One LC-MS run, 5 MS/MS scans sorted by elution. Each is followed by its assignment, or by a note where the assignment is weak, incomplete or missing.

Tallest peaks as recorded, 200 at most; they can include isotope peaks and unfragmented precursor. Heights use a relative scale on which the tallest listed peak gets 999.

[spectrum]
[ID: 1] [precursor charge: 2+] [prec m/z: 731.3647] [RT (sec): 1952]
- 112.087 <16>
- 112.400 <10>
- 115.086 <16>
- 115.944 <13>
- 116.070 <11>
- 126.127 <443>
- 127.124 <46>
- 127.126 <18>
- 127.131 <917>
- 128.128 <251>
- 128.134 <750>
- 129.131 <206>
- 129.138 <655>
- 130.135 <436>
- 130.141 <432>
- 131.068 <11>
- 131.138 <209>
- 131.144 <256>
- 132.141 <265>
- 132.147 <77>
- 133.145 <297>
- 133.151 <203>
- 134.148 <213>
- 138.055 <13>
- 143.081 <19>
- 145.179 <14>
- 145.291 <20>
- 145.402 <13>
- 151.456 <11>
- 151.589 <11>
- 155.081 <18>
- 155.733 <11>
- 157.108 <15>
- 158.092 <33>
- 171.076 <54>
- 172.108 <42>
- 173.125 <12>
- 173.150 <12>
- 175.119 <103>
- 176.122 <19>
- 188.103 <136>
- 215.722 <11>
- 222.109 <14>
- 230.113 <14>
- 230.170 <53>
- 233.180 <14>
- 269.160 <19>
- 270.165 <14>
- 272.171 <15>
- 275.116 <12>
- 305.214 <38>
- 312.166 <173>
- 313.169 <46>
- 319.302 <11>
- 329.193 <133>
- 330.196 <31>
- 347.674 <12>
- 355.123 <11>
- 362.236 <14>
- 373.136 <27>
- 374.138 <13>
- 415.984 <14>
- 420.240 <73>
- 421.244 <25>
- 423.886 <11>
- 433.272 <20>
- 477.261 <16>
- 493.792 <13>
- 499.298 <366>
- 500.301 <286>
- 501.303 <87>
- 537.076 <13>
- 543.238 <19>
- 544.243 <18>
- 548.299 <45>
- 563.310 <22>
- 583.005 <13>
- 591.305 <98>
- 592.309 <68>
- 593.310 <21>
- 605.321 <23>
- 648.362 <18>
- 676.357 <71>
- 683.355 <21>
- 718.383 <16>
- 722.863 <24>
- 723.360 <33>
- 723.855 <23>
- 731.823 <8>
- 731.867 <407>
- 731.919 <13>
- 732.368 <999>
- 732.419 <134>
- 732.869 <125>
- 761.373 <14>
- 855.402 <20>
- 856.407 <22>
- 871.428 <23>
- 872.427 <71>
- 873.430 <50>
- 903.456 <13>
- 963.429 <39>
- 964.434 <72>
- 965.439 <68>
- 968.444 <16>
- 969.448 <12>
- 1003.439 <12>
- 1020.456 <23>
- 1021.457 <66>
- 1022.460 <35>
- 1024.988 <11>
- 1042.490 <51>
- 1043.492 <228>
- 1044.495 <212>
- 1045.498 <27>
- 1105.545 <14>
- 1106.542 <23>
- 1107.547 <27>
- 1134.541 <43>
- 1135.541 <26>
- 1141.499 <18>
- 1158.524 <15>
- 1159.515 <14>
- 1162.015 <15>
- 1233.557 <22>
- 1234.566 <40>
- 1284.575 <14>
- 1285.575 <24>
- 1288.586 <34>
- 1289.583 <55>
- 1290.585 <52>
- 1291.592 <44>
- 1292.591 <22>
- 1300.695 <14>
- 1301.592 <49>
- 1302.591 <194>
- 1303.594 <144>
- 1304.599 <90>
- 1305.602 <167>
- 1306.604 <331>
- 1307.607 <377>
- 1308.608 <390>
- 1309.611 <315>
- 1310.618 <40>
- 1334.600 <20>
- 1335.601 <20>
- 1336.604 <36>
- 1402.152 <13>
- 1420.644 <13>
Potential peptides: {"(+304.21)-DGNP(+15.99)GSDGLPGR": "75%", "other": "25%"}
Observed mass: 1460.715 Da
Marked peaks: 112.087: immonium R-NH3; 126.127: reporter; 127.124: reporter; 127.126: reporter; 127.131: reporter; 128.128: reporter; 128.134: reporter; 129.131: reporter; 129.138: reporter; 130.135: reporter; 130.141: reporter; 131.138: reporter; 131.144: reporter; 132.141: reporter; 132.147: reporter; 133.145: reporter; 133.151: reporter; 134.148: reporter; 157.108: y1-H2O+; 158.092: y1-NH3+; 175.119: y1+; 176.122: y1+ isotope; 305.214: tag ion; 312.166: y3-NH3+; 313.169: y3-NH3+ isotope; 329.193: y3+; 330.196: y3+ isotope; 373.136: internal P(+15.99)GSD; 374.138: internal P(+15.99)GSD isotope; 420.240: b1+; 421.244: b1+ isotope; 477.261: b2+; 499.298: y5+; 543.238: internal P(+15.99)GSDGL; 563.310: a3+; 591.305: b3+; 592.309: b3+ isotope; 593.310: b3+ 2nd isotope; 761.373: b5+; 871.428: y9+; 963.429: b7+; 968.444: y10-NH3+; 969.448: y10-NH3+ isotope; 1020.456: b8+; 1042.490: y11+

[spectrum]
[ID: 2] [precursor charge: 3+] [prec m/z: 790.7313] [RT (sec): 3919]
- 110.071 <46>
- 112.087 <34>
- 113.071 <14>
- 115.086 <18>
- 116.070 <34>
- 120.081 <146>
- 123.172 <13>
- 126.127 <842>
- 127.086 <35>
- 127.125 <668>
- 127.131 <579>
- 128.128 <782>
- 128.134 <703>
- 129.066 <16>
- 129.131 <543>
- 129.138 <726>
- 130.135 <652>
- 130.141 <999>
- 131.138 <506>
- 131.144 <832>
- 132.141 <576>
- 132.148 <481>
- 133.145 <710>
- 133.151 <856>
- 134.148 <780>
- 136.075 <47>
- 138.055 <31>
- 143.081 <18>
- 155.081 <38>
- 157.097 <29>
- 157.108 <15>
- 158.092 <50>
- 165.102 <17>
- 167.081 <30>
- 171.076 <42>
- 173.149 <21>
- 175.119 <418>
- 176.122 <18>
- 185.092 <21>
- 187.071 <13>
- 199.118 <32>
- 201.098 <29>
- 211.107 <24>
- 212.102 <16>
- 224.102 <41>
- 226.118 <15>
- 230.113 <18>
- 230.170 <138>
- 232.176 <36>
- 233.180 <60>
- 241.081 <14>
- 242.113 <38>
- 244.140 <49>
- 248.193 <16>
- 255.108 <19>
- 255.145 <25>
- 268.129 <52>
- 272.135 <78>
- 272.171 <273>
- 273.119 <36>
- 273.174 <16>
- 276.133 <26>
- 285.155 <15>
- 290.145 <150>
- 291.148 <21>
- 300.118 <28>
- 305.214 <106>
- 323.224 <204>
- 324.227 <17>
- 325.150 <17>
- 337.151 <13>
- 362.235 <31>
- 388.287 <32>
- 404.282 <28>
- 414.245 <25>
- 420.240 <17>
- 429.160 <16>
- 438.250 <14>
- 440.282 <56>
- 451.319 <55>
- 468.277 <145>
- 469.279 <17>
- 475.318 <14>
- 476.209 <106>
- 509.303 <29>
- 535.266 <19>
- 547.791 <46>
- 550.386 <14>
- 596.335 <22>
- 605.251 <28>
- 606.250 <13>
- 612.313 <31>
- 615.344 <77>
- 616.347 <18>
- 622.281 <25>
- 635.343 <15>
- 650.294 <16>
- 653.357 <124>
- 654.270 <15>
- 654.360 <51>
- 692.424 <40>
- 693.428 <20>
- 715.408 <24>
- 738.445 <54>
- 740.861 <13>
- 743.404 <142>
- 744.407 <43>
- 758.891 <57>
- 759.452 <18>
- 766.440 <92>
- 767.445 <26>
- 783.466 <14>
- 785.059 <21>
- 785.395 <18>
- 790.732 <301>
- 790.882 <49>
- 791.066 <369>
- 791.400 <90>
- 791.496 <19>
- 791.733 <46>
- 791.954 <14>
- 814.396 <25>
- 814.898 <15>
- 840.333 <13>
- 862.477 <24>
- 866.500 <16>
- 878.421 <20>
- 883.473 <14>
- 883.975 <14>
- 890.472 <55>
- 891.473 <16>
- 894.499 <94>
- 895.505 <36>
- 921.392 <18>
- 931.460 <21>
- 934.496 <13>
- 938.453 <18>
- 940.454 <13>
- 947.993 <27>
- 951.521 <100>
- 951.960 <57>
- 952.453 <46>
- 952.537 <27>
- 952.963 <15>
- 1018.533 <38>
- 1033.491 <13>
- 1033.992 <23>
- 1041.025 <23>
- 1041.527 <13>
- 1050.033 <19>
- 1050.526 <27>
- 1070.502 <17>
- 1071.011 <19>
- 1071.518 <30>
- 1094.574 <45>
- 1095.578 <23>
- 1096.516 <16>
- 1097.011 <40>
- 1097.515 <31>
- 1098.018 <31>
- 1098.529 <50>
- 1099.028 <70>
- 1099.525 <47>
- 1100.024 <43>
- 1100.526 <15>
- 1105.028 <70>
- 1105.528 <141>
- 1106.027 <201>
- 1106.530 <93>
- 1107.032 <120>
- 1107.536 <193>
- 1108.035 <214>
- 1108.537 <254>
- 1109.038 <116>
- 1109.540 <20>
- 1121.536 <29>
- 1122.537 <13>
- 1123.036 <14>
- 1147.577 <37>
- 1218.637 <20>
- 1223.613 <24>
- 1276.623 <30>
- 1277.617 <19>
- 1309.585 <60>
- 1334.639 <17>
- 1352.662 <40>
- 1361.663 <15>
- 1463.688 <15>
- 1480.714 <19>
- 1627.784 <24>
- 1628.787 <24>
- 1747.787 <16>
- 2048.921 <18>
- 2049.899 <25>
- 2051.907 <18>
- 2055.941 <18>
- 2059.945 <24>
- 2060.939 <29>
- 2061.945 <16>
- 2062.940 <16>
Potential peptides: {"(+304.21)-YFQFQEEGK(+304.21)EGEN(+0.98)R": "99%"}
Modified residues: a TMTpro tag on the N-terminus, a TMTpro tag on K9 and deamidation on N13 | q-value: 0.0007 | Observed mass: 2369.172 Da | Order not fixed by the main ion series: G8-K9, G11-E12
Marked peaks: 112.087: immonium R-NH3; 120.081: immonium F; 126.127: reporter; 127.125: reporter; 127.131: reporter; 128.128: reporter; 128.134: reporter; 129.131: reporter; 129.138: reporter; 130.135: reporter; 130.141: reporter; 131.138: reporter; 131.144: reporter; 132.141: reporter; 132.148: reporter; 133.145: reporter; 133.151: reporter; 134.148: reporter; 136.075: immonium Y; 157.108: y1-H2O+; 158.092: y1-NH3+; 175.119: y1+; 176.122: y1+ isotope; 272.135: y2-H2O+; 273.119: y2-NH3+; 290.145: y2+; 291.148: y2+ isotope; 305.214: tag ion; 440.282: a1+; 468.277: b1+; 469.279: b1+ isotope; 476.209: y4+; 547.791: y7++; 605.251: y5+; 606.250: y5+ isotope; 612.313: y8++; 615.344: b2+; 616.347: b2+ isotope; 715.408: a3+; 740.861: y10++; 743.404: b3+; 744.407: b3+ isotope; 785.059: precursor-NH3+++; 785.395: precursor-NH3+++ isotope; 790.732: precursor+++; 791.066: precursor+++ isotope; 791.400: precursor+++ 2nd isotope; 791.733: precursor+++ 3rd isotope; 814.396: y11++; 814.898: y11++ isotope; 862.477: a4+; 878.421: y12++; 883.473: b9++; 883.975: b9++ isotope; 890.472: b4+; 891.473: b4+ isotope; 947.993: b10++; 951.960: y13++; 1018.533: b5+; 1041.025: b12++; 1041.527: b12++ isotope; 1094.574: y7+; 1095.578: y7+ isotope; 1098.529: b13++; 1099.028: b13++ isotope; 1099.525: b13++ 2nd isotope; 1100.024: b13++ 3rd isotope; 1147.577: b6+; 1223.613: y8+; 1276.623: b7+; 1277.617: b7+ isotope; 1334.639: y9-H2O+; 1352.662: y9+; 1463.688: y10-NH3+; 1480.714: y10+; 1627.784: y11+; 1628.787: y11+ isotope

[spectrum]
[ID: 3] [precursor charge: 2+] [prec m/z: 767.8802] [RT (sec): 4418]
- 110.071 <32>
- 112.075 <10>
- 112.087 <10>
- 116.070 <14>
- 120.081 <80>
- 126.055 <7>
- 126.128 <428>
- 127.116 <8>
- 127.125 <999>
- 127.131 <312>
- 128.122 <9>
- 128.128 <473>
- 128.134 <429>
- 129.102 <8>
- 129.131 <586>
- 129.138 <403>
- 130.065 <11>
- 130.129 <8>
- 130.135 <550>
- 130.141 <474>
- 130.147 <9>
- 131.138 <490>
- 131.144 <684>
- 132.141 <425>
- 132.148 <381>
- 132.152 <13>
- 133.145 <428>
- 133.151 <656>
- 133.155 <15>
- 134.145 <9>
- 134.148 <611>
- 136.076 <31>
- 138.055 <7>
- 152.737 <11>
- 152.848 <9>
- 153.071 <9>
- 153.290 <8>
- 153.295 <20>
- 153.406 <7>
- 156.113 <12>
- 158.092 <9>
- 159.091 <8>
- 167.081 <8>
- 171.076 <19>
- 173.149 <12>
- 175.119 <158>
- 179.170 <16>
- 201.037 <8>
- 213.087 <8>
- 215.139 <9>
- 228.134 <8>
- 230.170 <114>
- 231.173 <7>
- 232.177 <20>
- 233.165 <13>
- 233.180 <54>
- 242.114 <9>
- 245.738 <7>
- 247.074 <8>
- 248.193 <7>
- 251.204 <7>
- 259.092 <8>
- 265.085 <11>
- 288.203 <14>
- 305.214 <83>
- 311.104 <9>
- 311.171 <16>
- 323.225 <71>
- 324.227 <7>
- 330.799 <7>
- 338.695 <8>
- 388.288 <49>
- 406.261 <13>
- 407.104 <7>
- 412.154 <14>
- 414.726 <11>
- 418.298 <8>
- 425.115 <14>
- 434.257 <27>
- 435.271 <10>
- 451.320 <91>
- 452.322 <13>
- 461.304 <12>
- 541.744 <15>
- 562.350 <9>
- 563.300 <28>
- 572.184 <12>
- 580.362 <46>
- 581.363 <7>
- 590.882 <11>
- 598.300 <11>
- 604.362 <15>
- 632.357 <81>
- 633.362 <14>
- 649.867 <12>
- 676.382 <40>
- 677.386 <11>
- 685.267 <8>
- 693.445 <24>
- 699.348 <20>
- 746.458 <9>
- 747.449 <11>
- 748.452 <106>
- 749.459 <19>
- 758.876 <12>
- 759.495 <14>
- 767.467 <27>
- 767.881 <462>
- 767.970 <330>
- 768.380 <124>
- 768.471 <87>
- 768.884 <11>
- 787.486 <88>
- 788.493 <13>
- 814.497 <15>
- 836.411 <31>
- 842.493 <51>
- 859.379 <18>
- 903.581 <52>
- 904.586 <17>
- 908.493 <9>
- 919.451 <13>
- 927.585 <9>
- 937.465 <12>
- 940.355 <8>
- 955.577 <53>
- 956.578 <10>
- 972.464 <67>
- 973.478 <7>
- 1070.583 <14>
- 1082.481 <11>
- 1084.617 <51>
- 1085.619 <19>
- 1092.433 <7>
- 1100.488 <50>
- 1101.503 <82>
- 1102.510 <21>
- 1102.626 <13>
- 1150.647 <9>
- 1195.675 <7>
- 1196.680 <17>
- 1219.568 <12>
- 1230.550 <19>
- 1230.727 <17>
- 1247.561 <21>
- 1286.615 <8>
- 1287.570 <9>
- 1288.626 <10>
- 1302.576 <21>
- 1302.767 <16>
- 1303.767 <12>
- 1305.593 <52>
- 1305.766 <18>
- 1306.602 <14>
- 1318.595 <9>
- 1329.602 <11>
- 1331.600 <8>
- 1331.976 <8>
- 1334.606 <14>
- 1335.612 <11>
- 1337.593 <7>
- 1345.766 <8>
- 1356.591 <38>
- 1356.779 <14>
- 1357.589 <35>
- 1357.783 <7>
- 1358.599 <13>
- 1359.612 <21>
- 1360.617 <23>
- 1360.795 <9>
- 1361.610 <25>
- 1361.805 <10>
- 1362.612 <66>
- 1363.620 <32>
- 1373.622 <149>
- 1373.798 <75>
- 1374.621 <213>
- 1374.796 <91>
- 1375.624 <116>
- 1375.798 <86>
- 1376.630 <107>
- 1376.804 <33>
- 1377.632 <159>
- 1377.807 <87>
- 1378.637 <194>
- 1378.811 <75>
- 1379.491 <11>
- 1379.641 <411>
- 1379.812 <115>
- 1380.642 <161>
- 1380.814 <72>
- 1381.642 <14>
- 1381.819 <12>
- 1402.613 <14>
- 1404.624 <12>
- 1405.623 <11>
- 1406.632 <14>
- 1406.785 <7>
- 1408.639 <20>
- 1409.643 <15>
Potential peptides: {"(+304.21)-EELC(+57.02)TM(+31.99)FIR": "90%"}
Modified residues: a TMTpro tag on the N-terminus, carbamidomethylation on C4 and dioxidation on M6 | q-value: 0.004 | Observed mass: 1533.746 Da | Order not fixed by the main ion series: none
Marked peaks: 112.087: immonium R-NH3; 120.081: immonium F; 126.128: reporter; 127.125: reporter; 127.131: reporter; 128.122: reporter; 128.128: reporter; 128.134: reporter; 129.131: reporter; 129.138: reporter; 130.129: reporter; 130.135: reporter; 130.141: reporter; 130.147: reporter; 131.138: reporter; 131.144: reporter; 132.141: reporter; 132.148: reporter; 132.152: reporter; 133.145: reporter; 133.151: reporter; 133.155: reporter; 134.145: reporter; 134.148: reporter; 158.092: y1-NH3+; 175.119: y1+; 288.203: y2+; 305.214: tag ion; 406.261: a1+; 434.257: b1+; 435.271: y3+; 563.300: b2+; 598.300: y4+; 676.382: b3+; 677.386: b3+ isotope; 699.348: y5+; 758.876: precursor-H2O++; 767.881: precursor++; 768.380: precursor++ isotope; 768.884: precursor++ 2nd isotope; 836.411: b4+; 859.379: y6+; 919.451: b5-H2O+; 937.465: b5+; 972.464: y7+; 1082.481: b6-H2O+; 1100.488: b6+; 1101.503: y8+; 1102.510: y8+ isotope; 1219.568: a7+; 1247.561: b7+

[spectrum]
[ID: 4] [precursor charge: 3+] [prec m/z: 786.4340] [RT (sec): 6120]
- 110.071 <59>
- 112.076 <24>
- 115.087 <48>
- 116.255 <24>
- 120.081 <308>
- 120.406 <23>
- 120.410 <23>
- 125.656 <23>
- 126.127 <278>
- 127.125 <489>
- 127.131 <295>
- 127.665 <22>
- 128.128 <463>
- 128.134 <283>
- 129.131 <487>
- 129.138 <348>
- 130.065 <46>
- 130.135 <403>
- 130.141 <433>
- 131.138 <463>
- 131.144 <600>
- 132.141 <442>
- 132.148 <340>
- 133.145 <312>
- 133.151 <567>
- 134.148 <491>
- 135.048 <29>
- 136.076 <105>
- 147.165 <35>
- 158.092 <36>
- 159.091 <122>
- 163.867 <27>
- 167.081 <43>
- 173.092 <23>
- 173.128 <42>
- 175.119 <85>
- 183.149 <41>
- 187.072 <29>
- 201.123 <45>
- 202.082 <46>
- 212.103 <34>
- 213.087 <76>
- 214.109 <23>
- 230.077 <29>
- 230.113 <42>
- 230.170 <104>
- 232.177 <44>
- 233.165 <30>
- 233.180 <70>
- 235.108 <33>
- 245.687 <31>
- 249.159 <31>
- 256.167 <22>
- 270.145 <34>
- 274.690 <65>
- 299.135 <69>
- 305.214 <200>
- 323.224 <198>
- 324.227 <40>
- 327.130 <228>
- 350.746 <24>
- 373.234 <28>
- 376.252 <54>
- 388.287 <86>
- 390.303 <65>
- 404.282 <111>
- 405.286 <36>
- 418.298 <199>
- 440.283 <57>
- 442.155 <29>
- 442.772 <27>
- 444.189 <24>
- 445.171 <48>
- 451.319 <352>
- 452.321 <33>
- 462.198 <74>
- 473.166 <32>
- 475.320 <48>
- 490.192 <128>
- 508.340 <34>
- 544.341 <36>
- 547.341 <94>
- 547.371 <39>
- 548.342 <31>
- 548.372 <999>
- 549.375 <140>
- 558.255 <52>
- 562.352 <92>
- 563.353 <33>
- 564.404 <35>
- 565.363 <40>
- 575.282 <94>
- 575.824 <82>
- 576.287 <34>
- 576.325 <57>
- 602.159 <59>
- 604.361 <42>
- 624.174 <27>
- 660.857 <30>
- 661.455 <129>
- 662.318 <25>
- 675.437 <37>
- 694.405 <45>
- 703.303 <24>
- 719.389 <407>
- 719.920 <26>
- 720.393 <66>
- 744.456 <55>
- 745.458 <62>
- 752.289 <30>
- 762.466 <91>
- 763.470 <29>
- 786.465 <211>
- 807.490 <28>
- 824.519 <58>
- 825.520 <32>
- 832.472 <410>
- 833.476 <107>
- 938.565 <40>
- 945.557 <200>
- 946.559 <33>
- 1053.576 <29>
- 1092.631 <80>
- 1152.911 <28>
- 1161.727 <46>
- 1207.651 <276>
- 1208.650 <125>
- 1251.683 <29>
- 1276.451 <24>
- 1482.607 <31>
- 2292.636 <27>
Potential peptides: {"(+304.21)-IEGN(+0.98)LIFDPN(+0.98)NYLPK(+304.21)": "95%"}
Modified residues: a TMTpro tag on the N-terminus, deamidation on N4, deamidation on N10 and a TMTpro tag on K15 | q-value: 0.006 | Observed mass: 2356.280 Da | Order not fixed by the main ion series: P9-N10
Marked peaks: 120.081: immonium F; 126.127: reporter; 127.125: reporter; 127.131: reporter; 128.128: reporter; 128.134: reporter; 129.131: reporter; 129.138: reporter; 130.135: reporter; 130.141: reporter; 131.138: reporter; 131.144: reporter; 132.141: reporter; 132.148: reporter; 133.145: reporter; 133.151: reporter; 134.148: reporter; 136.076: immonium Y; 187.072: internal EG; 202.082: internal N(+0.98)N-CO; 213.087: internal DP; 230.077: internal N(+0.98)N; 274.690: y2++; 305.214: tag ion; 327.130: internal PN(+0.98)N; 390.303: a1+; 418.298: b1+; 442.155: internal DPN(+0.98)N; 451.319: y1+; 452.321: y1+ isotope; 490.192: internal PN(+0.98)NY; 547.341: b2+; 548.342: b2+ isotope; 548.372: y2+; 549.375: y2+ isotope; 575.824: y7++; 576.325: y7++ isotope; 604.361: b3+; 661.455: y3+; 719.389: b4+; 720.393: b4+ isotope; 807.490: y4-NH3+; 824.519: y4+; 825.520: y4+ isotope; 832.472: b5+; 833.476: b5+ isotope; 938.565: y5+; 945.557: b6+; 946.559: b6+ isotope; 1092.631: b7+; 1207.651: b8+; 1208.650: b8+ isotope

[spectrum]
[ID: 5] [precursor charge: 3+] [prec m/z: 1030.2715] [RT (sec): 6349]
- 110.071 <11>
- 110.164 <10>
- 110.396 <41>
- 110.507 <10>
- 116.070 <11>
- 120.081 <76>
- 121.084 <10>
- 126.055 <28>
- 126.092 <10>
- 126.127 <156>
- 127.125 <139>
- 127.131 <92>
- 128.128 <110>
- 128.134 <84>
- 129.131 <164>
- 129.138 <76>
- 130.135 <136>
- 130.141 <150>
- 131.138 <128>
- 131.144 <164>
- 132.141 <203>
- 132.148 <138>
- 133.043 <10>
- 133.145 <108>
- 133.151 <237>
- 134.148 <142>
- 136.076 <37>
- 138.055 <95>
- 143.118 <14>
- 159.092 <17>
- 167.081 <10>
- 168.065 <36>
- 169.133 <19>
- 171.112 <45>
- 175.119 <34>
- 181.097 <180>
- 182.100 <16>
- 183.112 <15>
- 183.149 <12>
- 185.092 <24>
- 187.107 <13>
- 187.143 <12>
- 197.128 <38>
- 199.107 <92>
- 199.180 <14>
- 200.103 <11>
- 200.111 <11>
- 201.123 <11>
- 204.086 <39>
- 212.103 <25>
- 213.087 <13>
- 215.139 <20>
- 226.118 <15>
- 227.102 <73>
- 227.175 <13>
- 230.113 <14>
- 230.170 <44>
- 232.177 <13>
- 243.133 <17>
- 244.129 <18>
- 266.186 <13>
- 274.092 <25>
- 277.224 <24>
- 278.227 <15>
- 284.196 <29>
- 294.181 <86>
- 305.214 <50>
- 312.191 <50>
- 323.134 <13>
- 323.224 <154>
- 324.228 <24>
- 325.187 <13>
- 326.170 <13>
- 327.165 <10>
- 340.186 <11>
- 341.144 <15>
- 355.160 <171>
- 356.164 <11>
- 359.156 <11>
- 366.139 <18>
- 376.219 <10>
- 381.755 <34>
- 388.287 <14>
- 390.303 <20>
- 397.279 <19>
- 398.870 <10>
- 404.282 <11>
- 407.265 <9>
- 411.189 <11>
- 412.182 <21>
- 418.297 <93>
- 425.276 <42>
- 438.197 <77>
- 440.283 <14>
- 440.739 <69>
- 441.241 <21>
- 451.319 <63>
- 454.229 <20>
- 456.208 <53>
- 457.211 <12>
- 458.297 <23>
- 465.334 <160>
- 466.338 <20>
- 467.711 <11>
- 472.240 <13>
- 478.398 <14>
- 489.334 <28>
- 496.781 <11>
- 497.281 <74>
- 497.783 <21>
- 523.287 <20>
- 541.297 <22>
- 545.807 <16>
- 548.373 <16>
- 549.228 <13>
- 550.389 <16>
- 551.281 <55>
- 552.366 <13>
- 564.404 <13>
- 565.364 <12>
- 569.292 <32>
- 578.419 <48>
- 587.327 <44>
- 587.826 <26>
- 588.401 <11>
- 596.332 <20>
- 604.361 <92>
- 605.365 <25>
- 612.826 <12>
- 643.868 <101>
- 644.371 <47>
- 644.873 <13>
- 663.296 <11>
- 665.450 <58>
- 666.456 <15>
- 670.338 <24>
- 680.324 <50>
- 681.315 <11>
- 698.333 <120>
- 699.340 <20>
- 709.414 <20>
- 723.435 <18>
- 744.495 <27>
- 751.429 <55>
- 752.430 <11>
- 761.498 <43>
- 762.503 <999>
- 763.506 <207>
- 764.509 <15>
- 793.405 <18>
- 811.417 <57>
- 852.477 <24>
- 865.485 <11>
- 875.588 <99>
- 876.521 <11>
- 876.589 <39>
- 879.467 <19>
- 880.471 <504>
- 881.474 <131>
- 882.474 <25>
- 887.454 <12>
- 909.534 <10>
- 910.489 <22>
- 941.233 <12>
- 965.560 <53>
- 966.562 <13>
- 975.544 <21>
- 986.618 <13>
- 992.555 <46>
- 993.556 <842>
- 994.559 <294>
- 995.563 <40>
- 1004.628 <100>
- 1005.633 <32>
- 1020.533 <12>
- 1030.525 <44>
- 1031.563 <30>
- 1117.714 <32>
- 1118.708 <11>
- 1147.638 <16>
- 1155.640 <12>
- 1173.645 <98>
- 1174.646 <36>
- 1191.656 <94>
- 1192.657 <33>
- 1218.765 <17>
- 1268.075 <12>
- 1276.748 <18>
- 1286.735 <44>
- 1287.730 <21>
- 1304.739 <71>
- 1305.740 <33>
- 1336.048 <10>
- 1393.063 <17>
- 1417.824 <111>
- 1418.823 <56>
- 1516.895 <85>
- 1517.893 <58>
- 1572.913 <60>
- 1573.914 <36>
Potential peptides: unidentified
Observed mass: 3087.793 Da

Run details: The sample is from Homo sapiens. The digest was prepared with trypsin. Instrument = Orbitrap Exploris 480; fragmentation = HCD.